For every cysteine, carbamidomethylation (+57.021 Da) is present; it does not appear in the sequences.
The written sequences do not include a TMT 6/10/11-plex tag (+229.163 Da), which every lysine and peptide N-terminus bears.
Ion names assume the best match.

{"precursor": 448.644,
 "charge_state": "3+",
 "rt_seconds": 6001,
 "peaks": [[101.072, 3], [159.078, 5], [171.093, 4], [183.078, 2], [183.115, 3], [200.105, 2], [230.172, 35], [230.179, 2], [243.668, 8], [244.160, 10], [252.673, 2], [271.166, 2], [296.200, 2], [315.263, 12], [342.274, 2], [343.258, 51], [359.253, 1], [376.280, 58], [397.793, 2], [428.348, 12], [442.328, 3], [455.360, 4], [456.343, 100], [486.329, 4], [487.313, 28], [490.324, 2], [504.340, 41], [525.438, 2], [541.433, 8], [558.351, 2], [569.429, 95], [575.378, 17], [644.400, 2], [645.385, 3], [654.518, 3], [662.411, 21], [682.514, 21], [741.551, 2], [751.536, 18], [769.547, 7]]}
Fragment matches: 376.280 (y_1) | 504.340 (y_2) | 252.673 (y_2++) | 575.378 (y_3) | 662.411 (y_4) | 343.258 (b_1) | 456.343 (b_2) | 569.429 (b_3) | 682.514 (b_4) | 769.547 (b_5) | 359.253 (y_1-NH3) | 486.329 (y_2-H2O) | 487.313 (y_2-NH3) | 244.160 (y_2-NH3++) | 558.351 (y_3-NH3) | 644.400 (y_4-H2O) | 645.385 (y_4-NH3) | 751.536 (b_5-H2O) | 315.263 (a_1) | 428.348 (a_2) | 541.433 (a_3) | 654.518 (a_4) | 741.551 (a_5) | 159.078 (SA internal) | 200.105 (AQ internal) | 101.072 (immonium Q) | 230.172 (intact tag)
Sequences that fit:
- LILLSAQK [0.99]
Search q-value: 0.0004 | Protein: Lon protease (lon, B8FVH1) | Location: 45-52 | Species: Desulfitobacterium hafniense | Observed mass: 1342.910 Da

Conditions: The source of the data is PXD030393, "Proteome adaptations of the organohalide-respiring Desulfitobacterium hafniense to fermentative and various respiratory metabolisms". The sample derives from Desulfitobacterium hafniense DCB-2. The enzyme used for digestion was trypsin. Fragmentation: HCD; instrument: Orbitrap Fusion Lumos.